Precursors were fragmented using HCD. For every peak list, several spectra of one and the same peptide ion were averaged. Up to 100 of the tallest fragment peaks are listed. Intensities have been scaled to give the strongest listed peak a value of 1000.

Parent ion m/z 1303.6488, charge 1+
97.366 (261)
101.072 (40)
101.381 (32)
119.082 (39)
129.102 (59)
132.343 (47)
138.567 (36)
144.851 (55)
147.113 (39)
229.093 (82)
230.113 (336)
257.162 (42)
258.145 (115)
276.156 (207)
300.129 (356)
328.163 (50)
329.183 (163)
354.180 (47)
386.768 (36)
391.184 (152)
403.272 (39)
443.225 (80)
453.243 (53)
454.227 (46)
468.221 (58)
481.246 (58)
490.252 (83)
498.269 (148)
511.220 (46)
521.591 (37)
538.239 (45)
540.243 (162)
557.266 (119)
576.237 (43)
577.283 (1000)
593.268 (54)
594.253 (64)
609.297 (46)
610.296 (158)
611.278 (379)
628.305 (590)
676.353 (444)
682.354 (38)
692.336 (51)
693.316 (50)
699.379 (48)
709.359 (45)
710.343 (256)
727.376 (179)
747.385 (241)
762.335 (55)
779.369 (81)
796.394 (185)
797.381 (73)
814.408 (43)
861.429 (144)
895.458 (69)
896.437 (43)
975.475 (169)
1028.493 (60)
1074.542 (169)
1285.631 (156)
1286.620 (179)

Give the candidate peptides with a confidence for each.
{"TQVNNAVSVDEK": "99%"}

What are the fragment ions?
577.283 → y5+
628.305 → b6+
676.353 → y6+
611.278 → b6-NH3+
300.129 → internal NNA
230.113 → b2+
710.343 → b7-NH3+
747.385 → y7+
276.156 → y2+
796.394 → b8-H2O+
727.376 → b7+
1286.620 → precursor-NH3+
975.475 → y9+
1074.542 → y10+
329.183 → b3+
610.296 → b6-H2O+
1285.631 → precursor-H2O+
391.184 → y3+
861.429 → y8+
557.266 → b5+
258.145 → y2-H2O+
490.252 → y4+
229.093 → internal NN
443.225 → b4+
797.381 → b8-NH3+
895.458 → b9-H2O+
1028.493 → b10+
129.102 → y1-H2O+
328.163 → internal VNN
699.379 → a7+
709.359 → b7-H2O+
896.437 → b9-NH3+
814.408 → b8+
101.072 → imm. Q
147.113 → y1+

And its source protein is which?
PTS system mannose-specific EIIAB component (manX, P69797), residues 275 to 286.

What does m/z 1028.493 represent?
Peak at m/z 1028.493, assigned b10+: the first 10 residues (TQVNNAVSVD), charge 1+.

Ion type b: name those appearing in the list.
b2, b3, b4, b5, b6, b7, b8 and b10.

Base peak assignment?
That peak, m/z 577.283, is y5+: the last 5 residues (SVDEK), charge 1+.